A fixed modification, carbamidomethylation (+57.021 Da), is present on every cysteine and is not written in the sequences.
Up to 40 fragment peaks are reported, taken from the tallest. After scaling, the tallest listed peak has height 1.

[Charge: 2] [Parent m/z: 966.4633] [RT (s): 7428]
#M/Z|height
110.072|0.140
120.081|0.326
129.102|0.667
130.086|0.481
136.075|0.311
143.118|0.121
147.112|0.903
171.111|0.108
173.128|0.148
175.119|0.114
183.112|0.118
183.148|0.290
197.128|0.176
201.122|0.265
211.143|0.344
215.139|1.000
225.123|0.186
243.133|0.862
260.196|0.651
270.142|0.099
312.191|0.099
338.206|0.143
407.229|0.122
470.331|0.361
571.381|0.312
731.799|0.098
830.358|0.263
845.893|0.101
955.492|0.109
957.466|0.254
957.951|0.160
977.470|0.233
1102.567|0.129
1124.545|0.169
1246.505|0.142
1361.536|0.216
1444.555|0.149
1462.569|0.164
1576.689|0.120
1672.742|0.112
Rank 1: ELLSSYDFPGDDTPIIK plus a sodium ion in place of a proton (+21.982 Da), site not determined
Reliability: good, 90%
Measured neutral mass: 1930.912 Da
Fragment annotation: 120.081 immonium F | 129.102 y1-H2O | 130.086 y1-NH3 | 136.075 immonium Y | 147.112 y1 | 173.128 int LS-CO | 183.112 int LS-H2O | 183.148 int PI-CO | 201.122 int LS | 211.143 int PI | 215.139 a2 | 225.123 b2-H2O | 243.133 b2 | 260.196 y2 | 312.191 int TPI | 338.206 b3-H2O | 470.331 y4 | 571.381 y5 | 830.358 b7 | 955.492 y9 | 957.466 prec-H2O++ | 957.951 prec-NH3++ | 1102.567 y10 | 1246.505 b11 | 1361.536 b12 | 1576.689 y14 | 1672.742 b15

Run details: Enzyme: trypsin. Instrument: Q Exactive, HCD.